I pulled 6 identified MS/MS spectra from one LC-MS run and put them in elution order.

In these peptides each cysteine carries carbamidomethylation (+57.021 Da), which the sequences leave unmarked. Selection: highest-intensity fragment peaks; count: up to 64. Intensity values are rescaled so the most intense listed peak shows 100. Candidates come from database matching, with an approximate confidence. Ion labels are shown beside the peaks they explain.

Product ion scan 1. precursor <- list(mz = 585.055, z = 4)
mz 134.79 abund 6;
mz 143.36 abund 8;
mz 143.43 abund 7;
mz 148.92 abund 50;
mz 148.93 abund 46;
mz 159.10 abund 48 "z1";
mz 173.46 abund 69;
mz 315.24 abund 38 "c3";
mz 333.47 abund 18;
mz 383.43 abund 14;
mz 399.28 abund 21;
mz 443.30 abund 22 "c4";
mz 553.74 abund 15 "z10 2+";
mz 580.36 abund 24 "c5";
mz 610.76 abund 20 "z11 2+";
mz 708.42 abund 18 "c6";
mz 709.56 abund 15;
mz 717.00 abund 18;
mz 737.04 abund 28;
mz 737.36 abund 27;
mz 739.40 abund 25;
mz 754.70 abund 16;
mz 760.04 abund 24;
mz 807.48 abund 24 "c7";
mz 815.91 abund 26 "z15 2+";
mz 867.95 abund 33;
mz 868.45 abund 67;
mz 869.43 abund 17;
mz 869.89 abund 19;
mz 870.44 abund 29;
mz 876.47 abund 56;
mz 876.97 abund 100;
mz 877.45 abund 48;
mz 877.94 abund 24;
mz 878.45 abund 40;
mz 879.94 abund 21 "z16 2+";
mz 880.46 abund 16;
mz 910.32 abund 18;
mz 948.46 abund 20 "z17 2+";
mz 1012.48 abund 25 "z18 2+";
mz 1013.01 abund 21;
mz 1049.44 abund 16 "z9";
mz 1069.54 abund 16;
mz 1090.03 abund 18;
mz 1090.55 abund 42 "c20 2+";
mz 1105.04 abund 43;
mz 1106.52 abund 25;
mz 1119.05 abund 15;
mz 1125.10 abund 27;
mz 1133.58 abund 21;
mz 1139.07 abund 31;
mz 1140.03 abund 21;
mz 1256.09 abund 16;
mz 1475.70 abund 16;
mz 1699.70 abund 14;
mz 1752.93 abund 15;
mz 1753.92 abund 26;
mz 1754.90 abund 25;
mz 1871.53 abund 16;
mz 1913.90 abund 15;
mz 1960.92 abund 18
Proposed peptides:
1) IAIQHQVLVVNGGECMAADRR (fairly confident, 90%)
PTMs: only the fixed ones | Chemical formula: C97H165N33O30S2 | Precursor neutral mass: 2336.191 Da

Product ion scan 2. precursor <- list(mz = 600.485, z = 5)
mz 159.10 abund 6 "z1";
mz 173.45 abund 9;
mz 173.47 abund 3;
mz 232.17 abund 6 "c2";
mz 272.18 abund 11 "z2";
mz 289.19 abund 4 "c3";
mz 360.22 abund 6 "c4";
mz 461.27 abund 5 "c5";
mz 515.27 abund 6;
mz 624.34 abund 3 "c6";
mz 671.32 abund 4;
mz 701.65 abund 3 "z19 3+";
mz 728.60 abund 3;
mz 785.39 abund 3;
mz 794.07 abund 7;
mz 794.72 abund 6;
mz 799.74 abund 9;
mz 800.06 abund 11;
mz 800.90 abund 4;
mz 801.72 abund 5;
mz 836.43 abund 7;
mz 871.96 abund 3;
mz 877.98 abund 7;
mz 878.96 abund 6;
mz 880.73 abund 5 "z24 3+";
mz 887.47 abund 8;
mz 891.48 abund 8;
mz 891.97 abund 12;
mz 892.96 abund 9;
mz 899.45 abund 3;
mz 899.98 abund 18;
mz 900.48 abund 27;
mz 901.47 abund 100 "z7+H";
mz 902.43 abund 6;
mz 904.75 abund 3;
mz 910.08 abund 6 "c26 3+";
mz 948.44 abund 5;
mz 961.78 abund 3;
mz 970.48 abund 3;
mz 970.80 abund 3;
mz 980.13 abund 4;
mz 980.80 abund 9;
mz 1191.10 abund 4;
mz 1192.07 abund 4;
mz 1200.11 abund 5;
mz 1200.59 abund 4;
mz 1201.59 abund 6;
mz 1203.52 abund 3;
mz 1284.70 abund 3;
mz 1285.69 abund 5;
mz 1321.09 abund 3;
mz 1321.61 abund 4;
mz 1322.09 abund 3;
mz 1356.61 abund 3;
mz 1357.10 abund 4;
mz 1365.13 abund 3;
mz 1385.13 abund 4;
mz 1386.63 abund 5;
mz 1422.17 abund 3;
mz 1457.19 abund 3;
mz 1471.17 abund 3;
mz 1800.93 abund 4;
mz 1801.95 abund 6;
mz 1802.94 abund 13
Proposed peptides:
1) TIGATYMAASGLNTAQCQEGGHPQEHLR (fairly confident, 90%)
PTMs: only the fixed ones | Chemical formula: C124H196N40O43S2 | Precursor neutral mass: 2997.389 Da

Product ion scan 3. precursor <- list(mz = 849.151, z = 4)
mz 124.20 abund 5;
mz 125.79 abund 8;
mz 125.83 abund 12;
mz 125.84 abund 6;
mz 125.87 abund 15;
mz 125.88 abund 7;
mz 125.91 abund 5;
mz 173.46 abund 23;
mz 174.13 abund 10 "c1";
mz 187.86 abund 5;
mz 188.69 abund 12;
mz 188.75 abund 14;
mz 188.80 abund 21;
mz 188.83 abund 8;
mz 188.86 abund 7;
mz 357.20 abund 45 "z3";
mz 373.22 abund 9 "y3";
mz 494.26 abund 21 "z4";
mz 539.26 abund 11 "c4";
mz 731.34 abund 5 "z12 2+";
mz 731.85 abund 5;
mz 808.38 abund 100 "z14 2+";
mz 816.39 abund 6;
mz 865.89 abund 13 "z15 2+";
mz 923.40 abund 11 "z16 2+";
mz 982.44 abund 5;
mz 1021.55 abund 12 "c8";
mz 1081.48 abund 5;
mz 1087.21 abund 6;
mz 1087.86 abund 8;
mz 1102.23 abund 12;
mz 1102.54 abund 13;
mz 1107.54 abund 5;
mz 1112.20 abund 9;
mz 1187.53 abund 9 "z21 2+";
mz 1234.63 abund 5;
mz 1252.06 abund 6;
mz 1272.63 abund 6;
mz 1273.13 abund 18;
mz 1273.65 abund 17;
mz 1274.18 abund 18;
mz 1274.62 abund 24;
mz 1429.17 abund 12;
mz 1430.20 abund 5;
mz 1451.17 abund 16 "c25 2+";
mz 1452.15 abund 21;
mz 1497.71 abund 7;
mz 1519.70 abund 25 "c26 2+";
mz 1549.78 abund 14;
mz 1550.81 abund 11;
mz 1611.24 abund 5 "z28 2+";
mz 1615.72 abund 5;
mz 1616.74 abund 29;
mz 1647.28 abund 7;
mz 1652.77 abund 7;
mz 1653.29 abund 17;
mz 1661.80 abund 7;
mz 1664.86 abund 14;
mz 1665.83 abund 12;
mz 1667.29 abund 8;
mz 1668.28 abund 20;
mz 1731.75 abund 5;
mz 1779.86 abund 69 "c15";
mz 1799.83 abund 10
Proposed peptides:
1) RDYSLQIQNVDVTDDGPYTCSVQTQHTPR (fairly confident, 90%)
PTMs: only the fixed ones | Chemical formula: C142H221N43O52S | Precursor neutral mass: 3392.575 Da

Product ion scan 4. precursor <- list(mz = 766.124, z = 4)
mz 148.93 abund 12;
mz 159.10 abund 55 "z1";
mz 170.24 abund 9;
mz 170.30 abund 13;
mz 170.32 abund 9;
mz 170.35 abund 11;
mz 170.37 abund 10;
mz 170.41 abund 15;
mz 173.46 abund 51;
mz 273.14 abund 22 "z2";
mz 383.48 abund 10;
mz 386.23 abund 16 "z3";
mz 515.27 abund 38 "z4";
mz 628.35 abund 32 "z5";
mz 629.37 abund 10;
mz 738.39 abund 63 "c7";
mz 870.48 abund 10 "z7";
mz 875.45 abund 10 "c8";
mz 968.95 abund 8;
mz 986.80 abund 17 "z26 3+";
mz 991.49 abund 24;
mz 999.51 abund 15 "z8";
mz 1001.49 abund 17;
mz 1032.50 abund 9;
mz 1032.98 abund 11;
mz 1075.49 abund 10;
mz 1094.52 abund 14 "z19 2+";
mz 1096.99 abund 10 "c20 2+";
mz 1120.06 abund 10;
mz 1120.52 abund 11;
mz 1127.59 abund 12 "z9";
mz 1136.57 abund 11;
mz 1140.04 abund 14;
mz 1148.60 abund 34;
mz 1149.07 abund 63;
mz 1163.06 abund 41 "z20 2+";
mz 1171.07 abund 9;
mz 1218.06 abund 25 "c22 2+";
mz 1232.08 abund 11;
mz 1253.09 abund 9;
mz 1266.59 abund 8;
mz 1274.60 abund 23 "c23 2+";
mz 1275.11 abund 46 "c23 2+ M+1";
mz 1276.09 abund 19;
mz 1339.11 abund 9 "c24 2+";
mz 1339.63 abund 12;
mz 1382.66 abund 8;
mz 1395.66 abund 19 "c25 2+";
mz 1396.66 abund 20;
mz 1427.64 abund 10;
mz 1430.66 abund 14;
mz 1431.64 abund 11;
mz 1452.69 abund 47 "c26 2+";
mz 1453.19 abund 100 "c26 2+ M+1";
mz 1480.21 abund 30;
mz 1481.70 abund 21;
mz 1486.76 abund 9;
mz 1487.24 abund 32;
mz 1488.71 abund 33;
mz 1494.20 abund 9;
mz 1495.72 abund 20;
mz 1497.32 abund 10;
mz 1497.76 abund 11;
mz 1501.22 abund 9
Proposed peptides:
1) SVVNSPHHSTQSDTCPLAQEEILEINR (fairly confident, 90%)
PTMs: only the fixed ones | Chemical formula: C127H205N39O47S | Precursor neutral mass: 3060.467 Da

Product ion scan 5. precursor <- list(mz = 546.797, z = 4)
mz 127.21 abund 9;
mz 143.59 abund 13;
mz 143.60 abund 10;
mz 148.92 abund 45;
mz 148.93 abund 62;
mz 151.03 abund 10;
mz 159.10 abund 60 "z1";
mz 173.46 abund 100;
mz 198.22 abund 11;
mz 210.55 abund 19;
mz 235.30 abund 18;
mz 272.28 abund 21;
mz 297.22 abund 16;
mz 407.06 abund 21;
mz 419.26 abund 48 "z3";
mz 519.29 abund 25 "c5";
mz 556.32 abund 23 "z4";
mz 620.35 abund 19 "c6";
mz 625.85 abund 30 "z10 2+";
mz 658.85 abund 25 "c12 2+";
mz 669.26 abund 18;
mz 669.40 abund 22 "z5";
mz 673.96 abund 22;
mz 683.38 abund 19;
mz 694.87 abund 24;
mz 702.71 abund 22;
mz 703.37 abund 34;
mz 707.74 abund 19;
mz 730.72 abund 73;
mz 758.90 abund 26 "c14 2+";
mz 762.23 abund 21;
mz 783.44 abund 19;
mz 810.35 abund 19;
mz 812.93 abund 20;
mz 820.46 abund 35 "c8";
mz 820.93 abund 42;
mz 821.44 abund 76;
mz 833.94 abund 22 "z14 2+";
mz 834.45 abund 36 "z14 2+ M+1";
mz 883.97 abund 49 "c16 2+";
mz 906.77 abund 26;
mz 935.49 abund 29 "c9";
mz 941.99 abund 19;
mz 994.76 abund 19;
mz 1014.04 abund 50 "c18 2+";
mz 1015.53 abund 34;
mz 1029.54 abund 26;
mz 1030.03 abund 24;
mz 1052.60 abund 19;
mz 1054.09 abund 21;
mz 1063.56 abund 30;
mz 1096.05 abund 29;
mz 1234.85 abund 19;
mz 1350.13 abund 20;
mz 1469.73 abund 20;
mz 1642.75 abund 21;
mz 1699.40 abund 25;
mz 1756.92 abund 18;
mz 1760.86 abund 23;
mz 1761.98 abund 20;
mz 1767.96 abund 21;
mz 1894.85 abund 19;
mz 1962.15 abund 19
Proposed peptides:
1) VMLTGTLSDRQPAELHLFR (confident, 99%)
PTMs: none | Chemical formula: C96H158N28O28S | Precursor neutral mass: 2183.159 Da

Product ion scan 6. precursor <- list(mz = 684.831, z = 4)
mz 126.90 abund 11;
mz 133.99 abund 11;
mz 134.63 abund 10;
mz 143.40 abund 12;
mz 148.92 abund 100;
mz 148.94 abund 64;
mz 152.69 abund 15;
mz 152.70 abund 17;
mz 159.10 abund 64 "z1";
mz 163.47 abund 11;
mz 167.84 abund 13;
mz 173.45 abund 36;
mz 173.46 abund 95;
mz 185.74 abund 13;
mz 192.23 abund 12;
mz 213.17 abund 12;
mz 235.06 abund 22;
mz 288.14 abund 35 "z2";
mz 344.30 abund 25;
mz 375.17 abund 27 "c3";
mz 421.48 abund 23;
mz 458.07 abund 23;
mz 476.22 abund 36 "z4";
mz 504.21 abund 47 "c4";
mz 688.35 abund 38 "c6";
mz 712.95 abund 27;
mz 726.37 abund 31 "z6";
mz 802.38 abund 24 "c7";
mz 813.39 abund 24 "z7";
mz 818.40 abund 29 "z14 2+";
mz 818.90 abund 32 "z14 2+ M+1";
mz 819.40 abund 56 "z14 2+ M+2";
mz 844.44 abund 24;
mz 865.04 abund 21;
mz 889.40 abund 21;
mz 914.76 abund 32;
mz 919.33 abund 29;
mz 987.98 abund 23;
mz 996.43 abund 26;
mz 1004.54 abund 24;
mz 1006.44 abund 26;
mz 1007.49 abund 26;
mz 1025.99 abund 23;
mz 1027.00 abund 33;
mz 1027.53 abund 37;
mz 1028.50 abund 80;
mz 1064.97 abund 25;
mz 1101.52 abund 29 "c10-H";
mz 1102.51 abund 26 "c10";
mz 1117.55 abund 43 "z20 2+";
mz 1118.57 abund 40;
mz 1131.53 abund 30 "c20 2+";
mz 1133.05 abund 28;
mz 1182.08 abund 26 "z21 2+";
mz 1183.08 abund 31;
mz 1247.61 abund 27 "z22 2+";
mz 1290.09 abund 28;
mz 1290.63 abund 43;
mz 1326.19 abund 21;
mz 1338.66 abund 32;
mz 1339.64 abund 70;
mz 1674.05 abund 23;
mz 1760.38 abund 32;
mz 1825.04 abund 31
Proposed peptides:
1) EPMEALNTAQGARDFIYSLHSTER (fairly confident, 90%)
PTMs: none | Chemical formula: C117H182N34O40S | Precursor neutral mass: 2735.295 Da

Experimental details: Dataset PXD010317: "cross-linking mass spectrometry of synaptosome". The origin of the sample is Mus musculus. The peptides come from proteins digested with trypsin. Fragmentation was carried out by ETD, with LTQ Orbitrap Elite as the instrument.